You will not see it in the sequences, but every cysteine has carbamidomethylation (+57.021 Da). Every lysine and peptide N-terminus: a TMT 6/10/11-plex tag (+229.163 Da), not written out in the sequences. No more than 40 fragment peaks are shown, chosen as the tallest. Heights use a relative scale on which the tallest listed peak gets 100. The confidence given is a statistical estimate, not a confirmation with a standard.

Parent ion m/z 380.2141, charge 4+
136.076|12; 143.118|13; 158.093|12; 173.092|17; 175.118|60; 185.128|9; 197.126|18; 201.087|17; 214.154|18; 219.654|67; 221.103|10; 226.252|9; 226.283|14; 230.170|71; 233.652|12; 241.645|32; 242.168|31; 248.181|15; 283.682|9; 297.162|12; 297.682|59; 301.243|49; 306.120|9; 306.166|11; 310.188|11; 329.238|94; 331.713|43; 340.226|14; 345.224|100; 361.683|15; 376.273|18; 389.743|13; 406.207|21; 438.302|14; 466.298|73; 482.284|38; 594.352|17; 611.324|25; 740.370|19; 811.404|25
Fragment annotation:
mz,ion
175.118,y1
345.224,y3
482.284,y4
241.645,y4++
611.324,y5
306.166,y5++
740.370,y6
811.404,y7
406.207,y7++
329.238,b1
466.298,b2
233.652,b2++
594.352,b3
297.682,b3++
389.743,b5++
158.093,y1-NH3
297.162,y5-H2O++
361.683,y6-H2O++
301.243,a1
438.302,a2
173.092,internal-AE-CO
185.128,internal-IA
201.087,internal-AE
230.170,cleaved tag
Ranking: {"VHQIAEEHGLR": "near certain, 99%"}
Monoisotopic mass: 1516.8313 Da | Explained intensity: 72% | Bond coverage: 9 of 10 | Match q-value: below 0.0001 | Protein: DNA-binding protein SMUBP-2 (IGHMBP2, P38935) | Position in protein: 758-768 | Taxon: Homo sapiens | Observed mass: 1516.827 Da | Order not fixed by the main ion series: G9-L10

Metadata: The specimen is from Homo sapiens. Conditions of this sample: strain: SaOS-2; material: osteosarcoma cells; tmt mix: MST4 overexpression and empty vector control, three replicates each. Proteins were digested with trypsin. Which instrument and fragmentation? Orbitrap Fusion and HCD.